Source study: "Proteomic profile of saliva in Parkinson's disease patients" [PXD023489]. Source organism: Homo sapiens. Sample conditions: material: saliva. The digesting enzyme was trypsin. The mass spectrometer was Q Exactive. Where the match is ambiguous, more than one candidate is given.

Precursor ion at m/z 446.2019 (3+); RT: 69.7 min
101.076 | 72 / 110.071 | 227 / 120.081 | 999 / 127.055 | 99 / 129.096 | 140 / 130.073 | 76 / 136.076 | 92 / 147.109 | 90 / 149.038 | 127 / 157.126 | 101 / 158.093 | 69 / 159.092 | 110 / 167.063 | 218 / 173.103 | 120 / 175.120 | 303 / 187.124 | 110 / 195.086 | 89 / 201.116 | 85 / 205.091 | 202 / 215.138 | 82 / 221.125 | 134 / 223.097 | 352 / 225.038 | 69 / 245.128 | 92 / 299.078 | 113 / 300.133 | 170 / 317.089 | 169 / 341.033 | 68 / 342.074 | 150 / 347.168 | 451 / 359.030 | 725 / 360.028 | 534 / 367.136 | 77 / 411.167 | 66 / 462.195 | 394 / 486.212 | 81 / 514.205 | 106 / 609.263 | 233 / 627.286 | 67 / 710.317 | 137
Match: GDGHFITFDGDR
Match confidence: confident, 99%
Formula: C58H81N17O20; Calculated mass: 1335.5844 Da; Error: -0.4 ppm; Explained intensity: 44%; Cleavages seen: 7 of 11; Protein match: Mucin-5B (MUC5B, Q9HC84); Observed mass: 1335.584 Da; Stretches of unproven order: G1-H4, G10-D11
Assignments:
101.076 | 72 n/a / 110.071 | 227 imm H / 120.081 | 999 imm F / 127.055 | 99 n/a / 129.096 | 140 n/a / 130.073 | 76 n/a / 136.076 | 92 n/a / 147.109 | 90 n/a / 149.038 | 127 n/a / 157.126 | 101 n/a / 158.093 | 69 y1-NH3 / 159.092 | 110 n/a / 167.063 | 218 n/a / 173.103 | 120 n/a / 175.120 | 303 y1 / 187.124 | 110 n/a / 195.086 | 89 internal-GH / 201.116 | 85 n/a / 205.091 | 202 n/a / 215.138 | 82 internal-IT / 221.125 | 134 n/a / 223.097 | 352 n/a / 225.038 | 69 n/a / 245.128 | 92 n/a / 299.078 | 113 n/a / 300.133 | 170 n/a / 317.089 | 169 n/a / 341.033 | 68 n/a / 342.074 | 150 n/a / 347.168 | 451 y3 / 359.030 | 725 n/a / 360.028 | 534 n/a / 367.136 | 77 b4 / 411.167 | 66 n/a / 462.195 | 394 y4 / 486.212 | 81 a5 / 514.205 | 106 b5 / 609.263 | 233 y5 / 627.286 | 67 b6 / 710.317 | 137 y6